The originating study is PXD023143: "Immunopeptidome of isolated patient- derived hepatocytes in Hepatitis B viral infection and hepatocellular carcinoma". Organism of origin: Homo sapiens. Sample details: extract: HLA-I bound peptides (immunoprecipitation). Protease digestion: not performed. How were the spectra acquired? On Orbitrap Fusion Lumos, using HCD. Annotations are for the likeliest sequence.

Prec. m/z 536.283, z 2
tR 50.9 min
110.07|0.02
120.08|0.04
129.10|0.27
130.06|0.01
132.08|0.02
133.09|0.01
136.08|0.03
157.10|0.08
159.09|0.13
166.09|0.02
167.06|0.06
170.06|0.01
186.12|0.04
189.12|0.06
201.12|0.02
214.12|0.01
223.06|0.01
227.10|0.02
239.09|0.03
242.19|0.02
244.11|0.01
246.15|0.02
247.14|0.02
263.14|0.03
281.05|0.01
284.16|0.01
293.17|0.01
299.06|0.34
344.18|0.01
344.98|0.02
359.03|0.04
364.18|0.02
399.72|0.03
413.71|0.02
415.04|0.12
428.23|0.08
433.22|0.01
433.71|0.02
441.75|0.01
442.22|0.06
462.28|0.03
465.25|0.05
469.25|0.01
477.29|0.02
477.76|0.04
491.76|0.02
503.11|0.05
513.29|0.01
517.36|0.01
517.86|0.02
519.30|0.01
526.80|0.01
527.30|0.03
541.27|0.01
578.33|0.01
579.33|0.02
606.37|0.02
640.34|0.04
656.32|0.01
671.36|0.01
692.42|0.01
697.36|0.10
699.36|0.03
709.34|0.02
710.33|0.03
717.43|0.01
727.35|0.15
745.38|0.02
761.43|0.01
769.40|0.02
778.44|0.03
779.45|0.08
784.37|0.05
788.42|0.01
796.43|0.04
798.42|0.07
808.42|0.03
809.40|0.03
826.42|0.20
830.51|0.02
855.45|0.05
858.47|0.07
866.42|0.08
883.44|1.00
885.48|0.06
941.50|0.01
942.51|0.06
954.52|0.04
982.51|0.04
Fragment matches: 129.10 (int. VG-CO) | 157.10 (int. VG) | 159.09 (imm(W)) | 189.12 (y2) | 246.15 (y3) | 364.18 (b6²⁺) | 413.71 (b7²⁺) | 433.22 (b8-H2O²⁺) | 433.71 (b8-NH3²⁺) | 442.22 (b8²⁺) | 491.76 (b9²⁺) | 541.27 (int. PRESA) | 640.34 (int. PRESAV) | 656.32 (b5) | 699.36 (a6) | 709.34 (b6-H2O) | 710.33 (b6-NH3) | 727.35 (b6) | 788.42 (y8) | 798.42 (a7) | 809.40 (b7-NH3) | 826.42 (b7) | 855.45 (a8) | 866.42 (b8-NH3) | 883.44 (b8) | 885.48 (y9) | 954.52 (a9) | 982.51 (b9)
Call: WPRESAVGVA
Reliability: 0.99
Alternative assignments: none in contention
Modified residues: none
Chemical formula: C48H74N14O14
Calculated mass: 1070.5509 Da
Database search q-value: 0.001
Source protein: Baculoviral IAP repeat-containing protein 1 (NAIP, Q13075)
Position in protein: 288-297
Protein's organism: Homo sapiens
Neutral mass: 1070.551 Da
Residues the ladder does not order: R3-S5